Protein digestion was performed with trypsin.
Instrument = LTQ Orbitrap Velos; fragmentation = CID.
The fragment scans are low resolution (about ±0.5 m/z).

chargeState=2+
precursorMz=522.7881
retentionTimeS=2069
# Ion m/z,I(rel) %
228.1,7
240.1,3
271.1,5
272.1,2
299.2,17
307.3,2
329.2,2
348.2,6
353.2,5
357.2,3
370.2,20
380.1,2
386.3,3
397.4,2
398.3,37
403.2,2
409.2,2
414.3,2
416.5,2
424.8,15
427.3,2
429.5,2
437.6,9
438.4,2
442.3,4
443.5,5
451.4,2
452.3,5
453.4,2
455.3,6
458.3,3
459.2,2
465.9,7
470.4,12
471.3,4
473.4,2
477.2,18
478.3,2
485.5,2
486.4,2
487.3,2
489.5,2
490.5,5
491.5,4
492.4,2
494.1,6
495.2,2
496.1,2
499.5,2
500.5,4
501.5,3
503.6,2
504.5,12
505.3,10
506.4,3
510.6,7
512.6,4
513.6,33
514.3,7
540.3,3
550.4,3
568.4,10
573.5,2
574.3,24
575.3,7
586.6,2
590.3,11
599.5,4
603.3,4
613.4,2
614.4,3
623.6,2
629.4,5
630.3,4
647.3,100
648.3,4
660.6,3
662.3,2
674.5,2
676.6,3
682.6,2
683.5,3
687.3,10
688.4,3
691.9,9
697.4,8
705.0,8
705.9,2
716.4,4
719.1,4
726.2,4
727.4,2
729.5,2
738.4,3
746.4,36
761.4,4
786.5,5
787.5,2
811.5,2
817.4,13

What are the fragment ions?
348.2 -> y3 | 477.2 -> y4 | 590.3 -> y5 | 647.3 -> y6 | 746.4 -> y7 | 817.4 -> y8 | 228.1 -> b3 | 299.2 -> b4 | 398.3 -> b5 | 455.3 -> b6 | 568.4 -> b7 | 697.4 -> b8 | 811.5 -> b9 | 550.4 -> b7-H2O | 271.1 -> a4 | 370.2 -> a5 | 513.6 -> prec-H2O++ | 478.3 -> y4 iso1 | 648.3 -> y6 iso1

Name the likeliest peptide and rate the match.
GGLAVGIENSK (99%)

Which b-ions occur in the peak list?
b3, b4, b5, b6, b7, b8 and b9.

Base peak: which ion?
At m/z 647.3: y6, corresponding to the last 6 residues (GIENSK), charge 1+.

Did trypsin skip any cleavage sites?
The peptide contains none.

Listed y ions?
y3, y4, y5, y6, y7 and y8.